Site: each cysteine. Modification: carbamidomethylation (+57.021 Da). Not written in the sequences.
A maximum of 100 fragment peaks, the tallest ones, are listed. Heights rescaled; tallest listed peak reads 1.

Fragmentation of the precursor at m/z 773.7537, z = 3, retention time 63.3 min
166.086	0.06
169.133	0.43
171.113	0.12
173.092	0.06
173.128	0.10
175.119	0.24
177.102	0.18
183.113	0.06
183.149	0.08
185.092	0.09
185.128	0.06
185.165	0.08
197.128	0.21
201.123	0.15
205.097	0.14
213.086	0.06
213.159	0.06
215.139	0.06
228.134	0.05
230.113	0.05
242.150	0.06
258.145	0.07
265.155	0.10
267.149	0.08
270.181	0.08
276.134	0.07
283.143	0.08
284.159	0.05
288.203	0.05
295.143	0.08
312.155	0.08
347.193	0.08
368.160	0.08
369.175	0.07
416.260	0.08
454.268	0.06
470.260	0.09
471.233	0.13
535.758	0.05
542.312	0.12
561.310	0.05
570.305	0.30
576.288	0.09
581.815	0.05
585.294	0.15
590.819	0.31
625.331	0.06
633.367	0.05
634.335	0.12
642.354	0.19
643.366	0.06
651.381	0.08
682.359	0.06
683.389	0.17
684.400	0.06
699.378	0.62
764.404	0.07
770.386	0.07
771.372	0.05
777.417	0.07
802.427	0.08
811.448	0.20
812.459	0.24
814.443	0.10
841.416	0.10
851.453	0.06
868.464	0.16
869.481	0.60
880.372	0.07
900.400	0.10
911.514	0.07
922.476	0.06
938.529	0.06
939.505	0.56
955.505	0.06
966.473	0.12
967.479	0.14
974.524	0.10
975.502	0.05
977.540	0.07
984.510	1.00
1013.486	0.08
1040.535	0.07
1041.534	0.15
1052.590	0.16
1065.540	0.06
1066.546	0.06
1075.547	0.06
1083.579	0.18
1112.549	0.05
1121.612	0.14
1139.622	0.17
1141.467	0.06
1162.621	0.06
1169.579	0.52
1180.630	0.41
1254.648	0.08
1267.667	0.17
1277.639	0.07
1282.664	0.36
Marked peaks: 175.119: y1 +R, 288.203: y2 +L, 416.260: y3 +Q, 642.354: y5 +PE, 699.378: y6 +G, 812.459: y7 +I, 869.481: y8 +G, 984.510: y9 +D, 1083.579: y10 +V, 1180.630: y11 +P, 590.819: y11++, 1267.667: y12 +S, 634.335: y12++, 171.113: b2 +GL, 471.233: b4 +YH, 570.305: b5 +V, 683.389: b6 +L, 811.448: b7 +Q, 868.464: b8 +G, 939.505: b9 +A, 470.260: b9++, 1052.590: b10 +I, 1139.622: b11 +S, 625.331: y5-NH3, 682.359: y6-NH3, 967.479: y9-NH3, 1066.546: y10-NH3, 1162.621: y11-H2O, 581.815: y11-H2O++, 851.453: b8-NH3, 922.476: b9-NH3, 1121.612: b11-H2O, 561.310: b11-H2O++, 802.427: b16-NH3++, 542.312: a5, 911.514: a9, 169.133: internal-PV-CO, 173.128: internal-IS-CO, 183.113: internal-IS-H2O, 185.092: internal-SP, 185.128: internal-AI, 185.165: internal-VL-CO, 197.128: internal-PV, 201.123: internal-IS, 213.159: internal-VL, 228.134: internal-GIG, 242.150: internal-LQ, 284.159: internal-SPV, 312.155: internal-PVD, 369.175: internal-PVDG
Top candidate: GLYHVLQGAISPVDGIGPEQLR
Est. probability: 0.99
Calculated monoisotopic mass: 2318.2383 Da
Mass error: +0.4 ppm
Matched intensity: 66%
Bond coverage: 18 of 21
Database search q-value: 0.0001
Order not shown by the fragments: G1-L2, Y3-H4, P18-E19
Further peaks fit a co-eluting peptide: GFATQSLAM(+15.99)YLAEK (2+, m/z 773.38): 205.097: b2, 276.134: b3, 347.193: y3, 841.416: y7, 1041.534: y9, 1169.579: y10

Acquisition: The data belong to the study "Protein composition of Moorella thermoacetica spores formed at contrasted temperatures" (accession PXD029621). The analysed material came from Moorella thermoacetica ATCC 39073. Sample conditions: strain: ATCC 39073; material: spores; treatment: sporulation at 55 °C; medium: meat liver agar; extract: total spore protein extract. Enzyme used for proteolysis: trypsin. Spectra from Exactive Plus, fragmentation method HCD.